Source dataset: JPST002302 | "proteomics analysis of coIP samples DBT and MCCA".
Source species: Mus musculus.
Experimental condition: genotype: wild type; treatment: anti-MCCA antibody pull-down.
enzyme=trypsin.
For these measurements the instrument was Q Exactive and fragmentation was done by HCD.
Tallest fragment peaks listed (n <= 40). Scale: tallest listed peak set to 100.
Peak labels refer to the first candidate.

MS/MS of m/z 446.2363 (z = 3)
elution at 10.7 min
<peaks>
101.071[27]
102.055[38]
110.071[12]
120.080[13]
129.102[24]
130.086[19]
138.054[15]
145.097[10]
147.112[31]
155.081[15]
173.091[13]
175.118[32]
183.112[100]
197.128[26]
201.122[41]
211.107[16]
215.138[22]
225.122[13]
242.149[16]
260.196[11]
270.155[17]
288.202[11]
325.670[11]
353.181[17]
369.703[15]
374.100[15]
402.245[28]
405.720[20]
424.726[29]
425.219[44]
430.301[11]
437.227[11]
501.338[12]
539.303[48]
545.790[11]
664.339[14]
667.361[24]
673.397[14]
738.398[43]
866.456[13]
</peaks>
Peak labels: 175.118 = y1 | 288.202 = y2 | 402.245 = y3 | 539.303 = y4 | 270.155 = y4++ | 667.361 = y5 | 738.398 = y6 | 369.703 = y6++ | 866.456 = y7 | 325.670 = y5-NH3++ | 425.219 = y7-NH3++ | 545.790 = y9-H2O++ | 211.107 = b2-H2O | 102.055 = a1 | 201.122 = a2 | 242.149 = int LQ | 101.071 = immonium Q | 110.071 = immonium H
Assignment: EVELQAQHNLR
ID confidence: confident
Also possible: n/a
Modifications: none; Chemical formula: C56H93N19O19; Precursor error: -1.8 ppm; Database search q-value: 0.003; Precursor neutral mass: 1335.687 Da; Termini: one end was not made by the enzyme; Residues whose order the peaks leave open: E1-L4